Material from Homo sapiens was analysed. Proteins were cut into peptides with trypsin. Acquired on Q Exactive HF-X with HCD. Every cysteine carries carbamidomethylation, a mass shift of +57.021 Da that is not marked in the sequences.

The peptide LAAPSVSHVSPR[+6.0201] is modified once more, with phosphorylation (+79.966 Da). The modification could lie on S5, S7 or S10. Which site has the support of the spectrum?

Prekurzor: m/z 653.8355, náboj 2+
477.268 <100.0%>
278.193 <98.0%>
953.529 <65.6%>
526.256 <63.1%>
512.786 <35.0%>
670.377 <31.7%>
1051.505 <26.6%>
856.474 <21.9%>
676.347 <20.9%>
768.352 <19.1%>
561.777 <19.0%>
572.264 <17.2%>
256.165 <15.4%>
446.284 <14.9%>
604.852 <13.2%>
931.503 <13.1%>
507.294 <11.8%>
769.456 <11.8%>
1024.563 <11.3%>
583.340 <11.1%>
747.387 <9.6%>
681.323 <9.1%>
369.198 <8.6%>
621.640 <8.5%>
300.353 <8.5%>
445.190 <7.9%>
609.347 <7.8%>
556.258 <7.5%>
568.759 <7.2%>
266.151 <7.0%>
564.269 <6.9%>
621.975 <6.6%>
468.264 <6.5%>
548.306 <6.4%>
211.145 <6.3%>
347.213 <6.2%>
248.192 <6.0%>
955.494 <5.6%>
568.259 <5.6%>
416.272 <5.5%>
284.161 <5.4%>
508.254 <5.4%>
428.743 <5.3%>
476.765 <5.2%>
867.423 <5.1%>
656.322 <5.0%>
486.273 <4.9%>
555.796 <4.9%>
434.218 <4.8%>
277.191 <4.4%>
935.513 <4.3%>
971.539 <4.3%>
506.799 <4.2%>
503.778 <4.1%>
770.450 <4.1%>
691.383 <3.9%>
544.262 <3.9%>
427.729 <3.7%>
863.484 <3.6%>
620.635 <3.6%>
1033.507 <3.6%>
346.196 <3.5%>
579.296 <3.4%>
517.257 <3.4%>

The fragment evidence, y3 at 445.190, y4 at 544.262 and y5 at 681.323, agrees with S10 but not with S7. Placement on S10 fits y3 at 445.190, y5 at 681.323 and y6 at 768.352; placement on S5 does not. Site = S10; peptide = LAAPSVSHVS[+79.9663]PR[+6.0201].

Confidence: 99%
Explained peaks: 477.268 [y9-H3PO4²⁺] | 278.193 [y2] | 953.529 [y9-H3PO4] | 526.256 [y9²⁺] | 512.786 [y10-H3PO4²⁺] | 670.377 [y6-H3PO4] | 1051.505 [y9] | 856.474 [y8-H3PO4] | 768.352 [y6] | 561.777 [y10²⁺] | 256.165 [b3] | 446.284 [y4-H3PO4] | 604.852 [p-H3PO4²⁺] | 931.503 [b10-H3PO4] | 769.456 [y7-H3PO4] | 1024.563 [y10-H3PO4] | 583.340 [y5-H3PO4] | 681.323 [y5] | 445.190 [y3] | 266.151 [internal PSV-H2O] | 548.306 [y11-H3PO4²⁺] | 347.213 [y3-H3PO4] | 284.161 [internal PSV] | 508.254 [internal PSVSH] | 428.743 [y8-H3PO4²⁺] | 867.423 [y7] | 434.218 [y7²⁺] | 544.262 [y4] | 1033.507 [y9-H2O] | 517.257 [y9-H2O²⁺]